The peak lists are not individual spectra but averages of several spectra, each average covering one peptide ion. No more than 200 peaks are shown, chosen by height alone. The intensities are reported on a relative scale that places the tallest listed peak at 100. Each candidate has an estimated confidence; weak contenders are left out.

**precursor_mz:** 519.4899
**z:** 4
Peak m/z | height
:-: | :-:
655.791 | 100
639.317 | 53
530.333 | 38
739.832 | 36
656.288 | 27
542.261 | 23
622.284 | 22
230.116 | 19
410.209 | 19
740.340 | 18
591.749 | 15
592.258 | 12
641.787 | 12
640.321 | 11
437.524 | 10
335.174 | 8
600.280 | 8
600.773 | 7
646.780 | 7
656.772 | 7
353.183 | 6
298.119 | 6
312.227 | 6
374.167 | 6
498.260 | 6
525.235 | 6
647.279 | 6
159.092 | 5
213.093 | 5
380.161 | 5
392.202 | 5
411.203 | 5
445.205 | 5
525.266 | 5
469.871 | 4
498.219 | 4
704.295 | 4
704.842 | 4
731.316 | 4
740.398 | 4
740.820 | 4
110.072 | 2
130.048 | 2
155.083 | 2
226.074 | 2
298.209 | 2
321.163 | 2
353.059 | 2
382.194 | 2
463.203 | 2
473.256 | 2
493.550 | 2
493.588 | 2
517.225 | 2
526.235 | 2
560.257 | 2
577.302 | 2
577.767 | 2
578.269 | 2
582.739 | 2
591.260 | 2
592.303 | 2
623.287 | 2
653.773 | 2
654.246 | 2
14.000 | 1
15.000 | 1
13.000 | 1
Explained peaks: 230.12 is y2 +PN, 374.17 is y4 +SG, 445.21 is y5 +A, 542.26 is y6 +P, 639.32 is y7 +P, 213.09 is y2-NH3, 525.24 is y6-NH3, 622.28 is y7-NH3, 353.18 is internal PPAS, 410.21 is internal PPASG, 411.20 is internal NQPA, 517.23 is internal HHNQ, 526.24 is internal HHHN, 110.07 is immonium H, 159.09 is immonium W, 623.29 is y7-NH3 13C, 640.32 is y7 13C
Sequence: SWFGHHHHNQPAPPASGPN
Estimated probability: 90%
Competing matches: none
Molecular formula: C93H123N31O25
Calculated mass: 2073.9306 Da
Matched intensity: 32%
Order taken from the database: S1-A12, S16-G17, P18-N19

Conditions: The sample analysed here came from Zea mays. Ions fragmented via CID.